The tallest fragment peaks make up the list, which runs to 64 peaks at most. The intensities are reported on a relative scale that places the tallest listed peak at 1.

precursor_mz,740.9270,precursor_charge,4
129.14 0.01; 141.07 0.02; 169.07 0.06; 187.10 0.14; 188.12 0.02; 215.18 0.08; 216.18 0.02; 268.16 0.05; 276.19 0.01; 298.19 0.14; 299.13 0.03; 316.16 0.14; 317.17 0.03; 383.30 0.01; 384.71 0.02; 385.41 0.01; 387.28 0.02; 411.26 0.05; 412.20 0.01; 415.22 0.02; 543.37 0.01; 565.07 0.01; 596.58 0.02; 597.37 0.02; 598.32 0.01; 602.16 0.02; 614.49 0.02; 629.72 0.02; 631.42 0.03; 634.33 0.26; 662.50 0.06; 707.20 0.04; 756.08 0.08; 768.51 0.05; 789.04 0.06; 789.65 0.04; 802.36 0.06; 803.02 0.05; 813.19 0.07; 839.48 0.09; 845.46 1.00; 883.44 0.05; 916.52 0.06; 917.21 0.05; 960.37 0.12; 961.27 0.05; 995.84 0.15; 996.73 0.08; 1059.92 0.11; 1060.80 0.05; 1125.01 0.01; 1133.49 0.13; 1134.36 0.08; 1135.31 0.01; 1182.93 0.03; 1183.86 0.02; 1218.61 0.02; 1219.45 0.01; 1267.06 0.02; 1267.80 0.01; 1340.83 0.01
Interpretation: N[Deamidated]VTLPAVFKAPIRPDIVNFVHTNLRK (95%)
Mods: deamidation on N1 | Source protein: Large ribosomal subunit protein uL4 (RPL4, P36578) | Organism: Homo sapiens | Precursor neutral mass: 2959.679 Da
Explained peaks:
a2 187.10
b2 215.18
b3-H2O 298.19
b3 316.16
y6++ 384.71
b4-H2O 411.26
b4-H2O M+1 412.20
b6 597.37
b6 M+1 598.32
y5 631.42
y19+++ 756.08
y6 768.51
y20+++ 789.04
b17++ 917.21
y16++ 960.37
y17++ 995.84
y18++ 1059.92
y19++ 1133.49
y20++ 1182.93
y22++ 1267.06

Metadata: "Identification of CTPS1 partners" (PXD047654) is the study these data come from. The specimen is from Homo sapiens. The study asks which proteins associate with the CTP synthetase CTPS1. GFP-tagged CTPS1 or GFP alone was stably expressed in CTPS1-knockout HEK293T cells and pulled down with anti-GFP beads for interactor identification by LC-MS/MS, with four independent samples per bait. Sample details: strain: HEK293T; material: cells; extract: GFP-Trap immunoprecipitate, on-bead tryptic digest. Protease: trypsin. Instrument: Orbitrap Fusion; fragmentation: HCD. Fragment tolerance: 0.5 m/z.